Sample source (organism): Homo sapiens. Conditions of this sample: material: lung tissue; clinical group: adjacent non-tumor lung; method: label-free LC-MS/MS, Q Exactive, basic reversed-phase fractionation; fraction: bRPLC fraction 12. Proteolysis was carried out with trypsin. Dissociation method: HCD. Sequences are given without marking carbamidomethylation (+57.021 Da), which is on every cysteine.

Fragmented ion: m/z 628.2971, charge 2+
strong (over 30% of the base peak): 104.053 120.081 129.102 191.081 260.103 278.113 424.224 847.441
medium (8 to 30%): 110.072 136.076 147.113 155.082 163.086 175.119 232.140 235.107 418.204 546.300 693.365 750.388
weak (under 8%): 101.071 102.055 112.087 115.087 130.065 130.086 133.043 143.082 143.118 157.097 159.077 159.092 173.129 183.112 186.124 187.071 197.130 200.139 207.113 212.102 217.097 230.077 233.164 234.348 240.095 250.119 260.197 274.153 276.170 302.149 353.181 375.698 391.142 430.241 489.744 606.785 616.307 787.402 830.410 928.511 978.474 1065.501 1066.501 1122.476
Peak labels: 102.055: E immonium; 104.053: M immonium; 112.087: R-NH3 immonium; 120.081: F immonium; 155.082: int. PG; 159.077: int. GE-CO; 163.086: a1; 175.119: y1; 186.124: int. KG; 187.071: int. GE; 191.081: b1; 232.140: y2; 250.119: a2; 260.103: b2-H2O; 276.170: int. FK; 278.113: b2; 302.149: int. PGF; 375.698: y7++; 391.142: b3-H2O; 418.204: y4; 424.224: y8++; 430.241: int. PGFK; 489.744: y9++; 546.300: y5; 616.307: int. PGFKGE; 693.365: y6; 750.388: y7; 830.410: y8-NH3; 847.441: y8; 978.474: y9
Possible peptides:
#1 [Carbamyl]-FSMPGFKGEGR	secure
Mods: carbamylation on the N-terminus | Molecular formula: C55H82N16O16S | Error: -1.5 ppm | Matched intensity: 74% | Backbone bonds with an ion: 9 of 10 | From protein: Neuroblast differentiation-associated protein AHNAK (AHNAK, Q09666) | Residues: 1262-1272 | Precursor neutral mass: 1254.580 Da | Residues the ladder does not order: G8-E9